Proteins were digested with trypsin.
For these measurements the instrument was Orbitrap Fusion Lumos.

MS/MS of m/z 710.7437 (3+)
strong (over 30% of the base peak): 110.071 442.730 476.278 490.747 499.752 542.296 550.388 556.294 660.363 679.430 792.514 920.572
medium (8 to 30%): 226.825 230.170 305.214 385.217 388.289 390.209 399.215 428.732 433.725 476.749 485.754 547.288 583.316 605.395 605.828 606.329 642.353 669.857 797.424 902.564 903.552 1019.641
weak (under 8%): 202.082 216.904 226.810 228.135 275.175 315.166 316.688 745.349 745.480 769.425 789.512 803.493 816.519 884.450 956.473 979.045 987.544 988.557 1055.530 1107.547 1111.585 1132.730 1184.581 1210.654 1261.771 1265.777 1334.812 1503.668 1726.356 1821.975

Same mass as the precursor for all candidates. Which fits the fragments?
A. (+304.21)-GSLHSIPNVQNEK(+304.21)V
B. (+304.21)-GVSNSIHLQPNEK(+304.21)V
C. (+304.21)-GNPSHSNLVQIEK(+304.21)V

Answer: C, (+304.21)-GNPSHSNLVQIEK(+304.21)V. How many b and y ions match? 2 for A, 2 for B and 18 for C.

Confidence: confident, 99%
Annotated peaks:
* 110.071 = H immonium
* 202.082 = SN internal
* 228.135 = NL internal
* 305.214 = whole tag
* 315.166 = SNL internal
* 390.209 = b5-H2O++
* 399.215 = b5++
* 433.725 = b6-H2O++
* 442.730 = b6++
* 476.278 = b2
* 490.747 = b7-H2O++
* 499.752 = b7++
* 547.288 = b8-H2O++
* 550.388 = y2
* 556.294 = b8++
* 605.828 = b9++
* 606.329 = b9++ isotope
* 642.353 = b4-H2O
* 660.363 = b4
* 669.857 = b10++
* 679.430 = y3
* 769.425 = a5
* 792.514 = y4
* 797.424 = b5
* 803.493 = QIEK(+304.21) internal
* 884.450 = b6
* 902.564 = y5-H2O
* 903.552 = y5-NH3
* 920.572 = y5
* 1019.641 = y6
* 1111.585 = b8
* 1132.730 = y7
* 1210.654 = b9
Probably co-isolated: (+304.21)-EVVIAGPK(+304.21) (2+, m/z 710.95): y3 605.395, b4 745.480, y5 789.512, b5 816.519